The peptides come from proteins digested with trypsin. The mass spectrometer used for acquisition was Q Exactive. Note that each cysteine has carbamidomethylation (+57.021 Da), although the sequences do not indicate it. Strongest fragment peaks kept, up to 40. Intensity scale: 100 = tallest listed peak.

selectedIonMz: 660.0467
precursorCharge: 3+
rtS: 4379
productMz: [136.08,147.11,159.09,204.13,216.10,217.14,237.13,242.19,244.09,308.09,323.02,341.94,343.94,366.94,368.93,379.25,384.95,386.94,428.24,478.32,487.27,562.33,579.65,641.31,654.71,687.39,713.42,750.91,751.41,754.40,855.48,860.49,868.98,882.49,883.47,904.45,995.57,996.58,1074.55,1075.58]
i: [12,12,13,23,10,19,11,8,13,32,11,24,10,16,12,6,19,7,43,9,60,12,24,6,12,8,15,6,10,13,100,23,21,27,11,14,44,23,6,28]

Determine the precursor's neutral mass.
Result 1977.118 Da; calc: (m/z − 1.00728) × 3.

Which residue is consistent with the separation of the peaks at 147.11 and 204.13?
The gap comes to 57.02. The residue that fits is glycine (G), residue mass 57.02.

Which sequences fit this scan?
KIHVFQELKPASIPWGK (very strong)

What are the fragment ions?
147.11  y1
204.13  y2
487.27  y4
687.39  y6
855.48  y8
428.24  y8^2
750.91  y13^2
868.98  y15^2
579.65  y15^3
242.19  b2
379.25  b3
478.32  b4
882.49  b7
995.57  b8
562.33  b9^2
237.13  int HV
159.09  imm(W)
751.41  y13^2 isotope